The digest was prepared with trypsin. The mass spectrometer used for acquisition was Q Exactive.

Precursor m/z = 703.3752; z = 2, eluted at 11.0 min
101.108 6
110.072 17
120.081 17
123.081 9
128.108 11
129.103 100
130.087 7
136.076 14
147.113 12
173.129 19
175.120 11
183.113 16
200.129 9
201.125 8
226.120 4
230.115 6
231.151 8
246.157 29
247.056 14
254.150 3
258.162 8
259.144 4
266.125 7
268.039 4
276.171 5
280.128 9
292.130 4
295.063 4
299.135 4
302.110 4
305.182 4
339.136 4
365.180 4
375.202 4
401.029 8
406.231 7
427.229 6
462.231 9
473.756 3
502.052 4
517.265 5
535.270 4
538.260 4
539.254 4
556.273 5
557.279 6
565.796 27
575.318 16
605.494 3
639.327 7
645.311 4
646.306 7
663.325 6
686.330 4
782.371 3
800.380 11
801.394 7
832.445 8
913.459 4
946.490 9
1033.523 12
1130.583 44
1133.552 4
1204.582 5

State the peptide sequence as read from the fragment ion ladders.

Precursor m/z 703.3752 at 2+ works out to 1404.736 Da neutral mass.

y ions in order from the C-terminus, measured from water plus a proton (19.018):
y1 175.120: +156.102 = R
y2 246.157: +71.037 = A
y3 375.202: +129.045 = E
y4 462.231: +87.029 = S
y5 575.318: +113.087 = L/I
y7 832.445: +257.127 = possibly A + W, or E + K
y8 946.490: +114.045 = N
y9 1033.523: +87.033 = S
y10 1130.583: +97.060 = P
Step from the final y ion to the whole peptide (MH+): 275.16 = possibly F + K

That gives {275.16}PSN{257.127}LSEAR; these steps do not settle the rest. Each L may be isoleucine.

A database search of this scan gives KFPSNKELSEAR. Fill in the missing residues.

275.16 Da is KF, whose residues add up to 275.163.
257.127 Da is KE, whose residues add up to 257.138.
The peptide's calculated mass is 1404.736 Da.

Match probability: 0.99
Explained peaks:
| m/z | ion |
|---|---|
| 101.11 | a1 |
| 120.08 | imm. F |
| 175.12 | y1 |
| 246.16 | y2 |
| 258.16 | b2-H2O |
| 259.14 | b2-NH3 |
| 276.17 | b2 |
| 299.14 | internal PSN |
| 375.20 | y3 |
| 427.23 | internal PSNK |
| 462.23 | y4 |
| 473.76 | y8++ |
| 517.27 | y9++ |
| 556.27 | internal PSNKE |
| 557.28 | b5-NH3 |
| 565.80 | y10++ |
| 575.32 | y5 |
| 639.33 | y11++ |
| 832.45 | y7 |
| 946.49 | y8 |
| 1033.52 | y9 |
| 1130.58 | y10 |